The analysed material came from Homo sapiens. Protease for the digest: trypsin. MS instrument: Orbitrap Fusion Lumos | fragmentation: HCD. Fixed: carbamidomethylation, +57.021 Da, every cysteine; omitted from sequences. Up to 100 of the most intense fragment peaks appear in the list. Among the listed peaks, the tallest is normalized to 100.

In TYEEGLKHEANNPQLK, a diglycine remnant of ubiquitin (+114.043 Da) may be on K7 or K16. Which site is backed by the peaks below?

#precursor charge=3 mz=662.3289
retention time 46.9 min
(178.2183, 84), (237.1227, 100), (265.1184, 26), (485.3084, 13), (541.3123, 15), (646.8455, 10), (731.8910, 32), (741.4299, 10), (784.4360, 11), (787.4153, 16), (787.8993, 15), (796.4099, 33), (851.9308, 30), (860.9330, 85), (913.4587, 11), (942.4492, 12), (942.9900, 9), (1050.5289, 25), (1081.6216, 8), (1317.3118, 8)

Localization to K7 is in line with y4 at 485.3084, y8 at 913.4587 and y9 at 1050.5289; localization to K16 is not. K7 is the site: TYEEGLK[GG]HEANNPQLK.

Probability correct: 0.99
Ions assigned: a2 = 237.1227, b2 = 265.1184, y4 = 485.3084, y10^2+ = 646.8455, y12^2+ = 731.8910, y7 = 784.4360, y13-18^2+ = 787.4153, y13-17^2+ = 787.8993, y13^2+ = 796.4099, y14-18^2+ = 851.9308, y14^2+ = 860.9330, y8 = 913.4587, y15^2+ = 942.4492, y9 = 1050.5289